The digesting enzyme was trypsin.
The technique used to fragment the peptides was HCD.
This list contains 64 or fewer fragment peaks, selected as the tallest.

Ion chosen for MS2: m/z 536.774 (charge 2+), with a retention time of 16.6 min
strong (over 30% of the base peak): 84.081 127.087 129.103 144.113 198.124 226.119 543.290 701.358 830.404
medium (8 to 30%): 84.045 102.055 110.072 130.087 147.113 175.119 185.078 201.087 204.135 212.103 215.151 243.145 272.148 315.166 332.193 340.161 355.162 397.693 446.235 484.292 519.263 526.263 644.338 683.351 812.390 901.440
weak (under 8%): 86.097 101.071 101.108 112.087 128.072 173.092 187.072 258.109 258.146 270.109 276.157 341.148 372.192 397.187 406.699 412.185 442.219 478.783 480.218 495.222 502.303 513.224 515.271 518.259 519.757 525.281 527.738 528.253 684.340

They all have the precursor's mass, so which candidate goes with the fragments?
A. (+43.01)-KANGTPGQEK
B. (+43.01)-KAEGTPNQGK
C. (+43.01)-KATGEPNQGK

Choice B, (+43.01)-KAEGTPNQGK.

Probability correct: 0.99
Fragment assignments:
ion	m/z
immonium E-18	84.045
immonium K-17	84.081
immonium Q	101.071
immonium K	101.108
immonium E	102.055
y1-18	129.103
y1-17	130.087
a1	144.113
y1	147.113
int AE-28	173.092
int EG	187.072
int AE	201.087
y2	204.135
int PN	212.103
a2	215.151
b2-17	226.119
b2	243.145
int AEG	258.109
y5^2+	272.148
y3-17	315.166
y3	332.193
int PNQ	340.161
b3-17	355.162
b3	372.192
int PNQG	397.187
y8-18^2+	406.699
b4-17	412.185
y9-18^2+	442.219
y4	446.235
y5-17	526.263
y5	543.290
y6	644.338
y7-18	683.351
y7	701.358
y8-18	812.390
y8	830.404
y9	901.440